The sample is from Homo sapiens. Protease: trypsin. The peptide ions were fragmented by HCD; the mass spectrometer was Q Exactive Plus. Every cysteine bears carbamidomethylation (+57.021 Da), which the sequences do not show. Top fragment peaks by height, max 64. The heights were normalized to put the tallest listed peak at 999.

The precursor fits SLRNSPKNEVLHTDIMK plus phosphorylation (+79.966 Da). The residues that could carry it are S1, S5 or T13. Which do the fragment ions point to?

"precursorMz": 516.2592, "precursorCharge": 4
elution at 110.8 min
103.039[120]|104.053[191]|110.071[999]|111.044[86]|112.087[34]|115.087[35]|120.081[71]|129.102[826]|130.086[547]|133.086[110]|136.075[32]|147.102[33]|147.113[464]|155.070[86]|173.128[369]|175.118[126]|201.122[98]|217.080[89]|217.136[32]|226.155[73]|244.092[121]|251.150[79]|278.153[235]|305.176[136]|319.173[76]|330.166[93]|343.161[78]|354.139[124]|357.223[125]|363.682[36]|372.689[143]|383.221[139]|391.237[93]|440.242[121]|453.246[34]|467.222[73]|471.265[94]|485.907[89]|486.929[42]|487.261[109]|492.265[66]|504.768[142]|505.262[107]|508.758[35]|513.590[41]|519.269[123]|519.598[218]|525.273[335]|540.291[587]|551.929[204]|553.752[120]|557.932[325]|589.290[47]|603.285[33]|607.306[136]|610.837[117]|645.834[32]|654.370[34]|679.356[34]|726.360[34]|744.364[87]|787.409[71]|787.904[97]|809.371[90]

With the modification on S5 there is a fit to b2 at 201.122, b3 at 357.223 and b4 at 471.265; with it on S1 there is not. Supporting ion data: y6^2 at 372.689, b9^2 at 553.752 and y5 at 607.306. Fit: S5, not T13. Position of the modification: S5. Written out: SLRNS(ph)PKNEVLHTDIMK.

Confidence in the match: 99%
Peaks accounted for:
Imm-M 104.053
Imm-H 110.071
Imm-R-17 112.087
y1-18 129.102
y1-17 130.086
y1 147.113
a2 173.128
b2 201.122
internal TD 217.080
internal PK 226.155
internal NE 244.092
internal LH 251.150
y2 278.153
b6-98^2 319.173
internal TDI 330.166
internal NEV 343.161
internal HTD 354.139
b3 357.223
y6-18^2 363.682
y6^2 372.689
b7-98^2 383.221
y3 391.237
b8-98^2 440.242
internal LHTD 467.222
b4 471.265
b12^3 485.907
b9-98^2 504.768
b5-98 540.291
b9^2 553.752
b14^3 557.932
b10^2 603.285
y5 607.306
b11-98^2 610.837
y6-18 726.360
y6 744.364
b14-98^2 787.409
b14-98^2 isotope 787.904